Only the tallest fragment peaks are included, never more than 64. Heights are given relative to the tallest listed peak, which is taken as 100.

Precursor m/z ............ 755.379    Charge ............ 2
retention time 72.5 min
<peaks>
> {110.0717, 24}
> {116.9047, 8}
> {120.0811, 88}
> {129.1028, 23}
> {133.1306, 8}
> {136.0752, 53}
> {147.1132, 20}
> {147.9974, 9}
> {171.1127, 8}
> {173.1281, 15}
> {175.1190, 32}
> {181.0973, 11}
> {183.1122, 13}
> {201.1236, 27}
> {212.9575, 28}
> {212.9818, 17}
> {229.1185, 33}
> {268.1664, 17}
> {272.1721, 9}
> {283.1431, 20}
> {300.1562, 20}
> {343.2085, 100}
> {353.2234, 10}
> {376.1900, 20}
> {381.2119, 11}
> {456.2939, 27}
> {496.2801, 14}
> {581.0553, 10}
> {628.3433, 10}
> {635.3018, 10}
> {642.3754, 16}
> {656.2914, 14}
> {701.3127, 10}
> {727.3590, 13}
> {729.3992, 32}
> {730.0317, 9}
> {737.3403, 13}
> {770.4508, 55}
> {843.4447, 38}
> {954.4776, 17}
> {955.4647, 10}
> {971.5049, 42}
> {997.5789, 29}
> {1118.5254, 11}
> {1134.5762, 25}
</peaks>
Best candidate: LDFYQNSWLPAR
How sure: 0.99
Modified residues: none; Formula: C71H100N18O19; Calculated monoisotopic mass: 1508.7412 Da; Neutral mass: 1508.743 Da; Order not fixed by the main ion series: L1-D2, P10-A11
Annotation:
y1: 175.1190
y3: 343.2085
y4: 456.2939
y5: 642.3754
y6: 729.3992
y7: 843.4447
y8: 971.5049
y9: 1134.5762
b2: 229.1185
b3: 376.1900
y8-NH3: 954.4776
a2: 201.1236
imm(F): 120.0811
imm(Y): 136.0752

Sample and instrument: The sample under study is from Bos taurus. Conditions of this sample: strain: German Holstein; material: kidney cortex and medulla; medium: total mixed ration, 15% crude protein. Proteins were cut into peptides with trypsin. Tandem mass spectra were obtained on Q Exactive HF.